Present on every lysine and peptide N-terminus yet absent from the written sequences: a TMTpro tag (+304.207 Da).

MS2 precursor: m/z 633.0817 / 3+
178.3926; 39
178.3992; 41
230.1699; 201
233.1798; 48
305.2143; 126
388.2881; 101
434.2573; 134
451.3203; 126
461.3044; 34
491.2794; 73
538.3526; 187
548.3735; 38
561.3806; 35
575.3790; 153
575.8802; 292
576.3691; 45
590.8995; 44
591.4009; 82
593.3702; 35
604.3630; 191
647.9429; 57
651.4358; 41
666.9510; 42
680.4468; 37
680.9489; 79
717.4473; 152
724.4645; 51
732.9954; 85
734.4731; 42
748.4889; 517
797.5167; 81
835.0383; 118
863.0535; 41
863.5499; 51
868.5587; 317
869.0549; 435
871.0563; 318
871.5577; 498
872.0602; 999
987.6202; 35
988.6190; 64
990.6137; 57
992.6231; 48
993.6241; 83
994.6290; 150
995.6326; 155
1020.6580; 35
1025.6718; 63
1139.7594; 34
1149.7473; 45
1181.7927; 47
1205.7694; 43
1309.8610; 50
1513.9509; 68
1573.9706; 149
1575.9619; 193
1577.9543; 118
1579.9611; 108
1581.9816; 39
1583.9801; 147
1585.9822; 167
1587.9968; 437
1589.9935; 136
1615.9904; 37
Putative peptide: EGIIKPISK
Posterior probability: 99%
Modified residues: only the fixed ones | Elemental formula: C69[13C]21H156N14[15N]6O22 | Share of listed intensity explained: 22% | Cleavages seen: 8 of 8 | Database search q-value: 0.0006 | Neutral mass: 1896.223 Da | Order not fixed by the main ion series: none
Peak assignments: 305.2143 = tag ion, 434.2573 = b1+, 451.3203 = y1+, 491.2794 = b2+, 538.3526 = y2+, 575.3790 = b5++, 576.3691 = a3+, 590.8995 = y5++, 604.3630 = b3+, 651.4358 = y3+, 680.4468 = b7++, 717.4473 = b4+, 748.4889 = y4+, 1149.7473 = b5+

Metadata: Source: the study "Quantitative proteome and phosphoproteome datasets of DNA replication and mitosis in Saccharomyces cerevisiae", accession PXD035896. The specimen is from Saccharomyces cerevisiae. Experimental condition: strain: W303; material: cells; genotype: wild type; medium: YEPD (yeast extract, peptone, glucose); method: TMT isobaric labelling. Protein digestion was performed with trypsin. The spectra were recorded with HCD fragmentation.